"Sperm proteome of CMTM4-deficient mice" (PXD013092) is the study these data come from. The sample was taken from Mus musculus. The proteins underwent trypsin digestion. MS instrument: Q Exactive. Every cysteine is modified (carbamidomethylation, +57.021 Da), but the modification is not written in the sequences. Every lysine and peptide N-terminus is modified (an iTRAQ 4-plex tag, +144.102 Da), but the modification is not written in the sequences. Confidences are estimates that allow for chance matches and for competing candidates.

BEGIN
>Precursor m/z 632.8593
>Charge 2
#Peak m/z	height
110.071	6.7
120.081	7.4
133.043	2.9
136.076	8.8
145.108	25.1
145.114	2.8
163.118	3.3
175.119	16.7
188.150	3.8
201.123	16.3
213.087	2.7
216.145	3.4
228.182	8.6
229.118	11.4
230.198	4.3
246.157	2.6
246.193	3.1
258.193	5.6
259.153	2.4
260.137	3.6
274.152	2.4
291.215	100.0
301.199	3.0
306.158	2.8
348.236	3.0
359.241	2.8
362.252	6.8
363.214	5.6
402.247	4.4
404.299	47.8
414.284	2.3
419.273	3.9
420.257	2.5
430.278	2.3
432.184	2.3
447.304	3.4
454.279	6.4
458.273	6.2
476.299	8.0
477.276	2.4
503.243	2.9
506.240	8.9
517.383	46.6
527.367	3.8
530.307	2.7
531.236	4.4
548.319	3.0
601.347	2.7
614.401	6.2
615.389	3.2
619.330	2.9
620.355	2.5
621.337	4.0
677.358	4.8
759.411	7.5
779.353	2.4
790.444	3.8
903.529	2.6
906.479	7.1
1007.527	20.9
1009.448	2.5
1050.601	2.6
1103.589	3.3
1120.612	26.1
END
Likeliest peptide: LTFNQQLTR (very likely)
Modifications: only the fixed ones
Calculated mass: 1263.7057 Da
Intensity explained: 19%
Bonds covered: 5 of 8
Protein match: Transmembrane channel-like protein 5 (Tmc5, Q32NZ6)
Position in protein: 569-577
Measured neutral mass: 1263.704 Da
Stretches of unproven order: Q5-T8
Fragment annotation: y1 +R = 175.12, y6 = 759.41, y7 +F = 906.48, y8 +T = 1007.53, b1 +L = 258.19, b2 +T = 359.24, b4 +FN = 620.36, a1 = 230.20, imm(F) = 120.08, tag ion = 145.11